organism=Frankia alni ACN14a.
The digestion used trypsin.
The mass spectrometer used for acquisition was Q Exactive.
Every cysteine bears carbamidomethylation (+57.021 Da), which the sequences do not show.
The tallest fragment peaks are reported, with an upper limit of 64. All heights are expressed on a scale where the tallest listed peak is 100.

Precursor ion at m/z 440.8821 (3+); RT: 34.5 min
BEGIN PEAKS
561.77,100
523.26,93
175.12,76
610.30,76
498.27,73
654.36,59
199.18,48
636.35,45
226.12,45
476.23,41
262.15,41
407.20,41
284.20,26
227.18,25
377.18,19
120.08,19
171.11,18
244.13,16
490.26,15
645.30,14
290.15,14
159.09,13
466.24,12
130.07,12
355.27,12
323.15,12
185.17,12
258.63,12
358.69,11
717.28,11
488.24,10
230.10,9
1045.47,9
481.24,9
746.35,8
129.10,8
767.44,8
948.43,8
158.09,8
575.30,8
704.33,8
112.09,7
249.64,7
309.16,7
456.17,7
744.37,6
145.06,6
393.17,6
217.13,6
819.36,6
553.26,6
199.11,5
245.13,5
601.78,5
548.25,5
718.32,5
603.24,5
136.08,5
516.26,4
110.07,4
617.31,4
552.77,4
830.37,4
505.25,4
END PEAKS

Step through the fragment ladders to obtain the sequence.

A precursor at m/z 440.8821 with charge 3+ means a neutral mass of 1319.624 Da.

y series, read from the C-terminus, beginning at water plus a proton (19.018):
y1 175.12: +156.10 = R
y2 290.15: +115.03 = D
y3 476.23: +186.08 = W
y4 575.30: +99.07 = V
y5 704.33: +129.03 = E
y6 819.36: +115.03 = D
Spacing between the final y ion and MH+: 501.27 = an unread stretch

In the b series, reading runs from the N-terminus and begins at a proton (1.007):
b2 199.11: +198.10 = perhaps P + T (order unknown)
b? 746.35: +547.24 = an unread stretch

b 199.11 plus y 819.36 differs from the neutral mass plus two protons by 303.17 = perhaps F + R (order unknown)

Combined: <gap 198.10><gap 303.17>DEVWDR. These steps give only the mass of each gap.

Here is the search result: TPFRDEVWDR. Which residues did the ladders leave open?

198.10: TP, 198.100 by calculation
303.17: FR, 303.170 by calculation
Whole peptide: calculated 1319.626 Da, measured 1319.624.

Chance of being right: 0.99
Ion assignments: 175.12 [y1] | 290.15 [y2] | 476.23 [y3] | 575.30 [y4] | 704.33 [y5] | 819.36 [y6] | 488.24 [y7^2] | 561.77 [y8^2] | 610.30 [y9^2] | 407.20 [y9^3] | 199.11 [b2] | 309.16 [b5^2] | 746.35 [b6] | 158.09 [y1-NH3] | 230.10 [y3-NH3^2] | 552.77 [y8-H2O^2] | 553.26 [y8-NH3^2] | 601.78 [y9-NH3^2] | 171.11 [a2] | 516.26 [int PFRD] | 548.25 [int FRDE] | 645.30 [int PFRDE] | 744.37 [int PFRDEV] | 112.09 [R-NH3 immonium] | 120.08 [F immonium] | 159.09 [W immonium]
Probable co-eluting peptide: LLGVPPER, 2+, precursor 440.77. Ions: 227.18 [b2] | 284.20 [b3] | 498.27 [y4] | 654.36 [y6] | 767.44 [y7]